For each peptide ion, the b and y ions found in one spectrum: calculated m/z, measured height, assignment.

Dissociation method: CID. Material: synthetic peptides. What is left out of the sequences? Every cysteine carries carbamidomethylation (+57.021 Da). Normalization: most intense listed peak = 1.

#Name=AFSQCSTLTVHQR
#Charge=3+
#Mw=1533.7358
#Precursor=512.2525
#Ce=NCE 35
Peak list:
1101.547 <0.009> y9
1095.514 <0.003> b10
996.445 <0.004> b9
941.516 <0.008> y8
895.398 <0.011> b8
854.484 <0.008> y7
782.314 <0.016> b7
753.437 <0.025> y6
732.357 <0.121> y12^2
681.266 <0.033> b6
680.819 <0.033> b12^2
640.353 <0.125> y5
616.790 <0.048> b11^2
615.306 <0.483> y10^2
594.234 <0.035> b5
551.277 <0.625> y9^2
539.305 <0.084> y4
471.262 <0.211> y8^2
440.236 <1.000> y3
427.746 <0.531> y7^2
377.222 <0.047> y6^2
320.680 <0.079> y5^2
306.145 <0.084> b3
303.178 <0.049> y2
270.156 <0.051> y4^2
220.622 <0.070> y3^2
219.113 <0.455> b2
175.119 <0.018> y1
152.092 <0.001> y2^2

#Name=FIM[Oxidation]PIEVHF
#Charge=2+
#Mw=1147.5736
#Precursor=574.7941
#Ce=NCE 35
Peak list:
1001.512 <0.001> y8
983.502 <0.008> b8
888.428 <0.360> y7
846.443 <0.023> b7
747.375 <0.043> b6
741.393 <1.000> y6
644.340 <0.010> y5
618.332 <0.028> b5
531.256 <0.056> y4
505.248 <0.004> b4
501.260 <0.060> y8^2
492.255 <0.122> b8^2
444.718 <0.649> y7^2
408.195 <0.574> b3
402.214 <0.060> y3
371.200 <0.003> y6^2
322.674 <0.001> y5^2
303.145 <0.031> y2
266.132 <0.001> y4^2
261.160 <0.107> b2
166.086 <0.004> y1

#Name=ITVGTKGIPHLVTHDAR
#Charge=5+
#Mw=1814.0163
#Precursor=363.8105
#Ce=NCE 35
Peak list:
1004.589 <0.001> b10
867.530 <0.001> b9
811.442 <0.004> y7
770.477 <0.002> b8
698.358 <0.008> y6
672.381 <0.005> y12^2
659.398 <0.002> b13^2
657.393 <0.015> b7
608.874 <0.007> b12^2
608.333 <0.015> y11^2
600.372 <0.006> b6
599.290 <0.025> y5
559.340 <0.001> b11^2
547.642 <0.001> b16^3
534.302 <0.036> y15^3
523.281 <0.070> y9^2
502.798 <0.050> b10^2
501.279 <1.000> y14^3
498.242 <0.008> y4
485.621 <0.004> b14^3
482.272 <0.022> y13^3
474.754 <0.026> y8^2
472.277 <0.002> b5
448.590 <0.024> y12^3
439.934 <0.018> b13^3
434.269 <0.008> b9^2
406.252 <0.224> b12^3
406.225 <0.224> y7^2
385.742 <0.003> b8^2
373.229 <0.007> b11^3
371.229 <0.003> b4
349.683 <0.127> y6^2
349.189 <0.067> y9^3
335.534 <0.089> b10^3
329.200 <0.010> b7^2
314.207 <0.007> b3
300.689 <0.015> b6^2
300.148 <0.030> y5^2
271.152 <0.023> y7^3
249.625 <0.019> y4^2
246.156 <0.134> y2
233.458 <0.002> y6^3
215.139 <0.085> b2
200.435 <0.003> y5^3
181.095 <0.003> y3^2
175.119 <0.012> y1
166.752 <0.001> y4^3

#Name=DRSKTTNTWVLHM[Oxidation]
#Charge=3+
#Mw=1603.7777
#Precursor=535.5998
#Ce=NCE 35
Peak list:
1302.680 <0.010> b11
1189.596 <0.004> b10
1090.528 <0.005> b9
1017.482 <0.010> y8
916.435 <0.031> y7
904.448 <0.096> b8
803.401 <0.096> b7
802.392 <0.136> y6
745.383 <0.058> y12^2
720.373 <1.000> b12^2
701.344 <0.244> y5
689.358 <0.481> b6
667.332 <0.174> y11^2
651.844 <0.321> b11^2
595.302 <0.261> b10^2
588.310 <0.142> b5
559.769 <0.051> y9^2
545.767 <0.056> b9^2
515.265 <0.513> y4
509.245 <0.213> y8^2
487.262 <0.209> b4
458.721 <0.082> y7^2
416.196 <0.156> y3
402.204 <0.064> b7^2
359.167 <0.063> b3
351.176 <0.057> y5^2
303.112 <0.156> y2
272.135 <0.038> b2
258.136 <0.035> y4^2
244.135 <0.039> b4^2
180.087 <0.009> b3^2
166.053 <0.210> y1
152.060 <0.002> y2^2

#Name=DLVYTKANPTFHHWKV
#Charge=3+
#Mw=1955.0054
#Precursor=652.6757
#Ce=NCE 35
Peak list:
1524.759 <0.001> b13
1465.770 <0.001> y12
1387.700 <0.002> b12
1364.722 <0.001> y11
1250.642 <0.008> b11
1236.627 <0.008> y10
1165.590 <0.012> y9
1103.573 <0.005> b10
1051.547 <0.027> y8
1002.525 <0.001> b9
954.494 <0.009> y7
920.996 <0.024> y15^2
919.970 <0.038> b15^2
905.473 <0.047> b8
864.454 <0.647> y14^2
855.923 <0.125> b14^2
853.447 <0.054> y6
814.920 <1.000> y13^2
791.430 <0.012> b7
762.883 <0.097> b13^2
733.389 <0.230> y12^2
720.393 <0.004> b6
706.378 <0.047> y5
694.354 <0.028> b12^2
682.865 <0.068> y11^2
625.824 <0.014> b11^2
618.817 <0.030> y10^2
592.298 <0.017> b5
583.299 <0.015> y9^2
569.319 <0.055> y4
552.290 <0.010> b10^2
526.277 <0.059> y8^2
491.250 <0.014> b4
477.751 <0.008> y7^2
453.240 <0.004> b8^2
432.261 <0.046> y3
427.227 <0.012> y6^2
396.219 <0.002> b7^2
360.700 <0.001> b6^2
353.693 <0.016> y5^2
328.187 <0.077> b3
285.163 <0.004> y4^2
246.181 <0.017> y2
229.118 <0.121> b2